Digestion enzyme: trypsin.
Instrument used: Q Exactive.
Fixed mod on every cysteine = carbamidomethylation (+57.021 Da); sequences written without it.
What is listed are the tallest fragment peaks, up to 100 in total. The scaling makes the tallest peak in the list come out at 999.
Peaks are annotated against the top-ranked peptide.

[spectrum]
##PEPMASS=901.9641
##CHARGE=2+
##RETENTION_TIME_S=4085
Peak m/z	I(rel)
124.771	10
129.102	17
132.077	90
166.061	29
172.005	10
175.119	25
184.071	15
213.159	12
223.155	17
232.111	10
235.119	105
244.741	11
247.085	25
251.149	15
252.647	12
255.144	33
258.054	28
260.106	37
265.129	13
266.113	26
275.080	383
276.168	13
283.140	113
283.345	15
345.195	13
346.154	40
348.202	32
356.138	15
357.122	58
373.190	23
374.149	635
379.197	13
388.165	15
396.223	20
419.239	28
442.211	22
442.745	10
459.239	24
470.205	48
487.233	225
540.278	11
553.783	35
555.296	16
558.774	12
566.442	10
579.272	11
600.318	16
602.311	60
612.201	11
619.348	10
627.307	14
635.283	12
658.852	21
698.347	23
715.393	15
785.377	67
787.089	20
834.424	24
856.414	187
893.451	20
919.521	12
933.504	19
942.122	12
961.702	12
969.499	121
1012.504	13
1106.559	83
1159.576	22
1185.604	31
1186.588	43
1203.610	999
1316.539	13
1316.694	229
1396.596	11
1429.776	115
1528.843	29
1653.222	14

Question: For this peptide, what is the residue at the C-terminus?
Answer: Arginine, symbol R.

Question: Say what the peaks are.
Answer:
mz,ion
175.12,y1 +R
276.17,y2 +T
540.28,y4 +YT
627.31,y5 +S
698.35,y6 +A
785.38,y7 +S
856.41,y8 +A
969.50,y9 +I
1106.56,y10 +H
553.78,y10^2
1203.61,y11 +P
602.31,y11^2
1316.69,y12 +L
658.85,y12^2
1429.78,y13 +I
715.39,y13^2
1528.84,y14 +V
275.08,b2 +NC
374.15,b3 +V
487.23,b4 +I
600.32,b5 +L
834.42,b7 +PH
1185.60,y11-H2O
1186.59,y11-NH3
258.05,b2-NH3
356.14,b3-H2O
357.12,b3-NH3
470.21,b4-NH3
247.09,a2
346.15,a3
459.24,a4
893.45,p-NH3^2
213.16,int VI
223.16,int HI-CO
232.11,int CV-CO
235.12,int PH
251.15,int HI
260.11,int CV
348.20,int LPH
373.19,int CVI
419.24,int PHIA

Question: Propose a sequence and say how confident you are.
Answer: NCVILPHIASASYTTR - 0.99